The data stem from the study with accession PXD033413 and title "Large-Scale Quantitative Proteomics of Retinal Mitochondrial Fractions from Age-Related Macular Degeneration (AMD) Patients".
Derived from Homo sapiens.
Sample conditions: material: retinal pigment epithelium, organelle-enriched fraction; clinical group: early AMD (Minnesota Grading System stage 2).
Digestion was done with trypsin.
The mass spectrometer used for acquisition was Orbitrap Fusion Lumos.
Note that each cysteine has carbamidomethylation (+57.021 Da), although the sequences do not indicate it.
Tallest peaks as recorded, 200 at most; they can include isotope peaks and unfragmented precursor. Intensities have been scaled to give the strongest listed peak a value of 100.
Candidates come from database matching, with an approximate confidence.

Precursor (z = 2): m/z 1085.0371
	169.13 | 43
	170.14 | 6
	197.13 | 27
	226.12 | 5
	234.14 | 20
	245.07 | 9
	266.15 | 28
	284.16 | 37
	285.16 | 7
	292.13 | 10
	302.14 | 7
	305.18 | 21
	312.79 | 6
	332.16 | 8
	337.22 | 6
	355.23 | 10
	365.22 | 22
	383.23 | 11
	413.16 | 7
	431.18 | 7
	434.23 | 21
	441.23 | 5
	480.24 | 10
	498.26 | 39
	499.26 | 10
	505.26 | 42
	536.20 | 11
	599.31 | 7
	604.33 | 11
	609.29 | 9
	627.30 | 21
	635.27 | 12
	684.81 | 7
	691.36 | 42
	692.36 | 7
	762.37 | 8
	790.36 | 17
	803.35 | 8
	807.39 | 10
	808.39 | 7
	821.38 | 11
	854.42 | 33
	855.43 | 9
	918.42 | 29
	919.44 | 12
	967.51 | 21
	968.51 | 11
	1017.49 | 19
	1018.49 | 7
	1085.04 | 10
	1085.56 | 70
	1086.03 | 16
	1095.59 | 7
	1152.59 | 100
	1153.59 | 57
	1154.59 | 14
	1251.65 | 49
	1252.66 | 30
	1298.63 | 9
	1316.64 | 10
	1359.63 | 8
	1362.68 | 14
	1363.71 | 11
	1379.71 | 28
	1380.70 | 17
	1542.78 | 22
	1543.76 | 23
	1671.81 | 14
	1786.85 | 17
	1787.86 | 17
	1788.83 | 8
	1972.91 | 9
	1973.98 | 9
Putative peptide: PVSVDEYQVGQLYSVAEASK - 99%
Mods: none | Precursor mass error: -1.9 ppm | Share of listed intensity explained: 78% | Cleavages seen: 16 of 19 | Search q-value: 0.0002 | From protein: Phosphatidylinositol transfer protein alpha isoform (PITPNA, Q00169) | Observed mass: 2168.060 Da | Order not shown by the fragments: P1-V2, G10-Q11, S19-K20
Fragment ions: 1152.59 = y11 | 1153.59 = y11 iso1 | 1251.65 = y12 | 169.13 = a2 | 505.26 = y5 | 691.36 = y7 | 498.26 = b5 | 284.16 = b3 | 854.42 = y8 | 1252.66 = y12 iso1 | 918.42 = b8 | 266.15 = b3-H2O | 1379.71 = y13 | 197.13 = b2 | 365.22 = b4-H2O | 1542.78 = y14 | 305.18 = y3 | 967.51 = y9 | 627.30 = b6 | 434.23 = y4 | 234.14 = y2 | 1017.49 = b9 | 1380.70 = y13 iso1 | 1786.85 = y16 | 790.36 = b7 | 1787.86 = y16 iso1 | 1671.81 = y15 | 1154.59 = y11 iso2 | 1362.68 = y13-NH3 | 968.51 = y9 iso1 | 604.33 = y6 | 536.20 = int(DEYQ) | 383.23 = b4 | 480.24 = b5-H2O | 292.13 = int(YQ) | 1085.04 = p 2+ | 499.26 = b5 iso1 | 355.23 = a4 | 855.43 = y8 iso1 | 609.29 = b6-H2O | 1298.63 = b12-NH3 | 245.07 = int(DE) | 1018.49 = b9 iso1 | 692.36 = y7 iso1 | 431.18 = int(SVDE) | 285.16 = b3 iso1 | 302.14 = int(SVD) | 170.14 = a2 iso1